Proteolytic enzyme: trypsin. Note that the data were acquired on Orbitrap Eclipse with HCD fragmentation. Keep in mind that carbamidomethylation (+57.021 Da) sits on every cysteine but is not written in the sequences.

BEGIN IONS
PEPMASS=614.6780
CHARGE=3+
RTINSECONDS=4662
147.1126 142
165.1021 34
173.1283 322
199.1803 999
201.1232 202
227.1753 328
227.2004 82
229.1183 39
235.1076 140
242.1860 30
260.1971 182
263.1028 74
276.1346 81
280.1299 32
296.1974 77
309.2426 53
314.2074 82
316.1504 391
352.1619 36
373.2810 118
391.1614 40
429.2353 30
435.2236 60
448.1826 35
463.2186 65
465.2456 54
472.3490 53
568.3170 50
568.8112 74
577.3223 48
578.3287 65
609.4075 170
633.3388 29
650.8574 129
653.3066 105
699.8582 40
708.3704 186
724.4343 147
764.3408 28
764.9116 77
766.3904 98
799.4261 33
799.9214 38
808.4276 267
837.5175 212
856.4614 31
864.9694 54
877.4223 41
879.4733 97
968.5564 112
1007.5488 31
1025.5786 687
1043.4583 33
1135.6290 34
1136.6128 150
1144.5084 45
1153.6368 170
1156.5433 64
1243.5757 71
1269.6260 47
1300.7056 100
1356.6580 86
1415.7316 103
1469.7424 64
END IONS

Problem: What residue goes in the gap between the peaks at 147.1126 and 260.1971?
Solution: Measured gap 113.0845 versus residue mass 113.0841: a match to leucine or isoleucine (L/I).

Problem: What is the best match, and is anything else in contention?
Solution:
#1 LLSLDFQGMLDHVILK, 99%

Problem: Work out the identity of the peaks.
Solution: y1 147.1126; y2 260.1971; y3 373.2810; y4 472.3490; y5 609.4075; y6 724.4343; y7 837.5175; y8 968.5564; y9 1025.5786; y10 1153.6368; y10 2+ 577.3223; y11 1300.7056; y11 2+ 650.8574; y12 1415.7316; y12 2+ 708.3704; y13 2+ 764.9116; y14 2+ 808.4276; y15 2+ 864.9694; b2 227.1753; b3 314.2074; b13 1469.7424; y2-H2O 242.1860; y10-H2O 1135.6290; y10-NH3 1136.6128; y10-H2O 2+ 568.3170; y10-NH3 2+ 568.8112; y12-NH3 2+ 699.8582; y14-NH3 2+ 799.9214; b3-H2O 296.1974; b7-H2O 799.4261; b8-H2O 856.4614; a2 199.1803; LS-CO internal 173.1283; LS internal 201.1232; LD internal 229.1183; DF-CO internal 235.1076; DF internal 263.1028; FQ internal 276.1346; SLD internal 316.1504; DHV internal 352.1619; DFQ internal 391.1614; LSLD internal 429.2353; DFQG internal 448.1826; SLDF internal 463.2186; LDHV internal 465.2456

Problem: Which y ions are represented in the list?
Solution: y1, y2, y3, y4, y5, y6, y7, y8, y9, y10, y11, y12, y13, y14 and y15.

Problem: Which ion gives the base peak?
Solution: Identity of m/z 199.1803: a2 - the first 2 residues (LL), charge 1+, minus CO.